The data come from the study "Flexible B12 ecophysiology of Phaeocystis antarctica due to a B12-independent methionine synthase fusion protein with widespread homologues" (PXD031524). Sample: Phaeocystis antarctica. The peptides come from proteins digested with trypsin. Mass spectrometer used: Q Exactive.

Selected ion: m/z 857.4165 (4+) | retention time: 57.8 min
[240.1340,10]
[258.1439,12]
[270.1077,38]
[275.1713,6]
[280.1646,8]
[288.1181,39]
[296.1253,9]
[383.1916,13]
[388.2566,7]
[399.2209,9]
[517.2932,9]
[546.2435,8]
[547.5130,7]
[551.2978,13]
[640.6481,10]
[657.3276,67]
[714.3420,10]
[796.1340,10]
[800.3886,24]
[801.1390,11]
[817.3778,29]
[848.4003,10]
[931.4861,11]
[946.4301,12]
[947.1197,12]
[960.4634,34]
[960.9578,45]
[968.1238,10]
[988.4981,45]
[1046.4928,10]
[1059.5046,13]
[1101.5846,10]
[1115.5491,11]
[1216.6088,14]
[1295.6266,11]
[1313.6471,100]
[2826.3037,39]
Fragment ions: {"y2+ +QK": 275.1713, "y3+ +I": 388.2566, "y4+ +E": 517.2932, "y8+": 931.4861, "y9+ +G": 988.4981, "y10+ +I": 1101.5846, "y10++": 551.2978, "y11+ +D": 1216.6088, "y17++": 960.4634, "y17+++": 640.6481, "y2-NH3+": 258.1439, "y12-NH3+": 1313.6471, "y12-NH3++": 657.3276, "internal PTVT": 399.2209, "y17++ M+1": 960.9578}
Rank 1: IDPTVTM(ox)M(ox)TVEEKPDITYNDIGGNKDEIQK
Certainty: 0.90
Chemical formula: C145H236N36O55S2
Matched intensity: 53%
Protein match: AAA+ ATPase domain-containing protein (PANT1444_LOCUS8065, A0A7S0EFJ1)
Residues: 153-182